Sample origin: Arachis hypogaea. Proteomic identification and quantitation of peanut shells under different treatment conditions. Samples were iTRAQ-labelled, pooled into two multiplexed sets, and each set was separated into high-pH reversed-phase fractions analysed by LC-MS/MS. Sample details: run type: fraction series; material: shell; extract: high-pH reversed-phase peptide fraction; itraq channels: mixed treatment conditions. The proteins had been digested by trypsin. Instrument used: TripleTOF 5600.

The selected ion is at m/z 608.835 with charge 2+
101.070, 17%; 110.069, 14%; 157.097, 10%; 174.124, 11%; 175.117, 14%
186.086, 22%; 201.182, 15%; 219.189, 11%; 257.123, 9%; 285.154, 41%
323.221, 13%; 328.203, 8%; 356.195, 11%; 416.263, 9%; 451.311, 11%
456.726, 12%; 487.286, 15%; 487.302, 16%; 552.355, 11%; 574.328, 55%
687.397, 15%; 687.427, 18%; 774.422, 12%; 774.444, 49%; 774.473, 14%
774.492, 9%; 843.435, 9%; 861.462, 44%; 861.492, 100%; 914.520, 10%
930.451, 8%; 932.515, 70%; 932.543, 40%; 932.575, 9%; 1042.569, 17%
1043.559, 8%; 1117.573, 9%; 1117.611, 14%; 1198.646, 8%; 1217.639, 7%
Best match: VGQASSLSAQIR
Probability correct: 0.99
Modifications: none | Elemental formula: C50H89N17O18 | Order taken from the database: Q10-I11
Ion assignments: 101.070 is immonium Q; 157.097 is b2; 175.117 is y1; 186.086 is internal GQ; 285.154 is b3; 356.195 is b4; 416.263 is y3; 487.302 is y4; 574.328 is y5; 687.427 is y6; 774.444 is y7; 861.492 is y8; 914.520 is y9-H2O; 932.515 is y9; 1042.569 is b11; 1043.559 is y10-NH3; 1117.611 is y11